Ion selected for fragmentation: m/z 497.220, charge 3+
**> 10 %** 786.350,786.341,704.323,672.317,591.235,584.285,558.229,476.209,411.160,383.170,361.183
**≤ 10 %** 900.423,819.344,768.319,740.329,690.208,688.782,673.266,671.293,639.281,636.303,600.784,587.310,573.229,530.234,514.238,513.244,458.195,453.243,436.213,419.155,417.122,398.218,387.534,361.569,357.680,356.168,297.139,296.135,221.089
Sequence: DSAHFLDLDDEGR, almost certain
Modifications: none | Chemical formula: C62H92N18O25 | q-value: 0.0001 | Protein: Zinc dependent phospholipase C/S1-P1 nuclease-family protein (CCNA_01183, A0A0H3C6P5) | Residues: 81-93 | Organism: Caulobacter vibrioides | Precursor neutral mass: 1488.638 Da
Fragment ions:
- 361.183: y(3)
- 476.209: y(4)
- 591.235: y(5)
- 704.323: y(6)
- 819.344: y(7)
- 411.160: b(4)
- 558.229: b(5)
- 786.341: b(7)
- 458.195: y(4)-H2O
- 573.229: y(5)-H2O
- 530.234: a(5)
- 296.135: internal SAH
- 398.218: internal HFL
- 417.122: internal DDEG
- 513.244: internal HFLD

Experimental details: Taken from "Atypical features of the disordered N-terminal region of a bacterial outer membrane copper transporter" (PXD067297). Taxonomy: Caulobacter vibrioides NA1000. Experimental condition: strain: NA1000; medium: PYE. Proteolysis was carried out with trypsin. The mass spectrometer used for acquisition was timsTOF Pro.